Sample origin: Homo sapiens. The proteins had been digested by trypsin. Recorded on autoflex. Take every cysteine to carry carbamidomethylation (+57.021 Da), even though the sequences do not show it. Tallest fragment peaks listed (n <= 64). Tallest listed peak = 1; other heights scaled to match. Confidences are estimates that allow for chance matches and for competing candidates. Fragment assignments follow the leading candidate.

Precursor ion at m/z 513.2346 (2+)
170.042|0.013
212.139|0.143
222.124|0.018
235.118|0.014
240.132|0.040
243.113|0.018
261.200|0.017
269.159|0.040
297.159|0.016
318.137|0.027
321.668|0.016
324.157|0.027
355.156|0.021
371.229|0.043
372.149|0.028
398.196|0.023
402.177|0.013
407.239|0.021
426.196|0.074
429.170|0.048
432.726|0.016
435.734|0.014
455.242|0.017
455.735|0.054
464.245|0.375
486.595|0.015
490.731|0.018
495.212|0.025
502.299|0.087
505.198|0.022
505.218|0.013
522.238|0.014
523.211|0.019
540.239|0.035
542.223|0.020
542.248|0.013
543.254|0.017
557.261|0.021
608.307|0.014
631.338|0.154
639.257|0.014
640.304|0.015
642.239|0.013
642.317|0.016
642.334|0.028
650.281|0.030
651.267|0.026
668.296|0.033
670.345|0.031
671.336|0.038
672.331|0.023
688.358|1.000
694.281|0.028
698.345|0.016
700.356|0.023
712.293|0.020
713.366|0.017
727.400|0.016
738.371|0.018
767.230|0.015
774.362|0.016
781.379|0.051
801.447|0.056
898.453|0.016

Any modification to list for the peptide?
Yes, list phosphorylation on S2.

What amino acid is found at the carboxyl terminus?
Lysine, i.e. K.

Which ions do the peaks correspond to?
502.299 = y(4), 631.338 = y(5) +E, 688.358 = y(6) +G, 801.447 = y(7) +I, 371.229 = y(3)-NH3, 670.345 = y(6)-H2O, 671.336 = y(6)-NH3, 435.734 = y(8)-H3PO4 2+, 240.132 = b(3)-H3PO4, 297.159 = b(4)-H3PO4, 426.196 = b(5)-H3PO4, 540.239 = b(6)-H3PO4, 668.296 = b(7)-H3PO4, 781.379 = b(8)-H3PO4, 464.245 = precursor-H3PO4 2+, 372.149 = ENQ internal, 429.170 = GENQ internal

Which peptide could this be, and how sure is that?
1) GS[+79.9663]IGENQIK: 99%

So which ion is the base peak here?
m/z 688.358 is identified as y(6), representing the last 6 residues (GENQIK), charge 1+.

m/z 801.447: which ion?
Identity of m/z 801.447: y(7) - the last 7 residues (IGENQIK), charge 1+.

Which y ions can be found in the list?
y4, y5, y6 and y7.